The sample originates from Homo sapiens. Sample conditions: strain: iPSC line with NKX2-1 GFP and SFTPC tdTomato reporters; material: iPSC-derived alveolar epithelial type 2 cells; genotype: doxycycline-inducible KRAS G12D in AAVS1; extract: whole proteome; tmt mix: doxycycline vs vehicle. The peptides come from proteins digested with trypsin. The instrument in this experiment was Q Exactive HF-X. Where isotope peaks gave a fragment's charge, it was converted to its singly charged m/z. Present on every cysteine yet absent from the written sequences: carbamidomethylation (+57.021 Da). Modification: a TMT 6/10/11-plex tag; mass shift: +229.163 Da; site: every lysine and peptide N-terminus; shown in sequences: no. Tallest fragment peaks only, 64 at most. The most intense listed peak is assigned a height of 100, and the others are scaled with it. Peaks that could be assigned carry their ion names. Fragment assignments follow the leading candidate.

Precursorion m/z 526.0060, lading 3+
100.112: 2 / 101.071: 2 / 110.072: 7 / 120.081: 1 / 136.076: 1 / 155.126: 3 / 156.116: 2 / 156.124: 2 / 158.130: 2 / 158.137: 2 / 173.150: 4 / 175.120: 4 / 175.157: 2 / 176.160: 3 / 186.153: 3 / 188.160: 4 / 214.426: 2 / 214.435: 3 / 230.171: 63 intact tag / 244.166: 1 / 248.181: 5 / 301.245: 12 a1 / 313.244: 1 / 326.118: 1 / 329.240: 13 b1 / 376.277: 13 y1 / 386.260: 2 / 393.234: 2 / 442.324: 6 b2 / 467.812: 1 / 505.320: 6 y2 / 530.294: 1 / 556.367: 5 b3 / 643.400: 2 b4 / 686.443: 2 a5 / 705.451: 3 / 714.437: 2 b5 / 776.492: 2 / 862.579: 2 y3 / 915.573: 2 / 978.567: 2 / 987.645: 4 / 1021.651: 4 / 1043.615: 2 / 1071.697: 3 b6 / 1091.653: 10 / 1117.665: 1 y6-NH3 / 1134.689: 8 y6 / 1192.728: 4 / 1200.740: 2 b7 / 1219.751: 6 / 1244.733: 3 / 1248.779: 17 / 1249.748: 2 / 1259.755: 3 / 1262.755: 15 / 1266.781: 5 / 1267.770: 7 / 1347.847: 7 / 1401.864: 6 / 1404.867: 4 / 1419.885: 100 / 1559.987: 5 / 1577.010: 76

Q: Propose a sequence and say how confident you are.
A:
#1 VLNSAKEK	99%